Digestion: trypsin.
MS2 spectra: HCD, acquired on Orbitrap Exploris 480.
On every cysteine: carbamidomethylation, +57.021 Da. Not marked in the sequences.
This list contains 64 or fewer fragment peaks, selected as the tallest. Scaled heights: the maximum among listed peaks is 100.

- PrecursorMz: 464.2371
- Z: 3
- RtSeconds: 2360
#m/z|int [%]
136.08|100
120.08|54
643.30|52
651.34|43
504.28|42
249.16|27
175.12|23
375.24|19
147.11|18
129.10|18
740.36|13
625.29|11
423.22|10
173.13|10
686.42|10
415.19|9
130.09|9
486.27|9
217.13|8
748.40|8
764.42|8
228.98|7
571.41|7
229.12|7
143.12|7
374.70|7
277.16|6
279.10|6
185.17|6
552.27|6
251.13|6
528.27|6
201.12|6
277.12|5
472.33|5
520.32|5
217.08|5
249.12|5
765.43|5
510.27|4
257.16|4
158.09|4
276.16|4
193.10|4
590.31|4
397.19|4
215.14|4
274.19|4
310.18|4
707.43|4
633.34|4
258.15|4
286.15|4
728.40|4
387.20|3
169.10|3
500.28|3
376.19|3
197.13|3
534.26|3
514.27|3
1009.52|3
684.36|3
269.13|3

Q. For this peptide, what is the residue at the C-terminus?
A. Residue: arginine (R).

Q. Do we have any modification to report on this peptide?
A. No, there is none to report.

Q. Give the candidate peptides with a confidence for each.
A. {"ERELDPFETVR": "99%"}

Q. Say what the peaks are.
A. 120.08 -> immonium F, 158.09 -> y1-NH3, 173.13 -> TV-CO internal, 175.12 -> y1, 201.12 -> TV internal, 229.12 -> LD internal, 249.12 -> FE-CO internal, 257.16 -> y2-NH3, 269.13 -> b2-NH3, 274.19 -> y2, 277.12 -> FE internal, 286.15 -> b2, 374.70 -> y6^2+, 375.24 -> y3, 387.20 -> a3, 397.19 -> b3-H2O, 415.19 -> b3, 486.27 -> y4-H2O, 500.28 -> a4, 504.28 -> y4, 510.27 -> b4-H2O, 514.27 -> RELD internal, 528.27 -> b4, 625.29 -> b5-H2O, 633.34 -> y5-H2O, 643.30 -> b5, 651.34 -> y5, 740.36 -> b6, 748.40 -> y6